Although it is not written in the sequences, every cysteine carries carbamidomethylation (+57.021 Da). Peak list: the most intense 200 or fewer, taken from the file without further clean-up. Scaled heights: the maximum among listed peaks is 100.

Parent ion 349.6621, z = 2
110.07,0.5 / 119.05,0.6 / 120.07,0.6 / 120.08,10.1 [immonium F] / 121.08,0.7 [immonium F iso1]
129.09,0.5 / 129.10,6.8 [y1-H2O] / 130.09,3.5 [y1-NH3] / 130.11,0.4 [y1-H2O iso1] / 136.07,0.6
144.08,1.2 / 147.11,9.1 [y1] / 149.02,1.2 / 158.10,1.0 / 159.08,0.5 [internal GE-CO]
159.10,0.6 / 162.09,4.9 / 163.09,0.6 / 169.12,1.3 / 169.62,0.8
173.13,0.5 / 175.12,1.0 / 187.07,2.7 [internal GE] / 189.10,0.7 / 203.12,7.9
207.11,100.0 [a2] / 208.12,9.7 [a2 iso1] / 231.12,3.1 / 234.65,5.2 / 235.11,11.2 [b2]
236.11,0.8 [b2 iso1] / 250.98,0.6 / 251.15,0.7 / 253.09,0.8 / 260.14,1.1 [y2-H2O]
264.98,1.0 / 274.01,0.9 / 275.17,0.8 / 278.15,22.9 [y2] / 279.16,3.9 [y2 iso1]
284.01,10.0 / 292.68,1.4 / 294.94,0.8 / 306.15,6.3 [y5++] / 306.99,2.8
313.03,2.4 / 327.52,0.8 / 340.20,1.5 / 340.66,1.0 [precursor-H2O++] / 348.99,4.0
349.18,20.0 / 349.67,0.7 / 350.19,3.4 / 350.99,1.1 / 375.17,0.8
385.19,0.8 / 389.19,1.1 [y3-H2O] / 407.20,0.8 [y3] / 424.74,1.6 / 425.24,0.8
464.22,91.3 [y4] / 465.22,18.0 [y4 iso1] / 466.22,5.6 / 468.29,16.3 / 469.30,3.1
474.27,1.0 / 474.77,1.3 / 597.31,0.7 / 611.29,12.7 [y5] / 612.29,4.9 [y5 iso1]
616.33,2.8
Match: SFGEMK
Est. probability: 90%
Modified residues: none | Calculated mass: 697.3105 Da | Observed mass: 697.310 Da | Residues the ladder does not order: none

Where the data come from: Derived from Homo sapiens. The digestion used trypsin. Tandem mass spectra were obtained by HCD.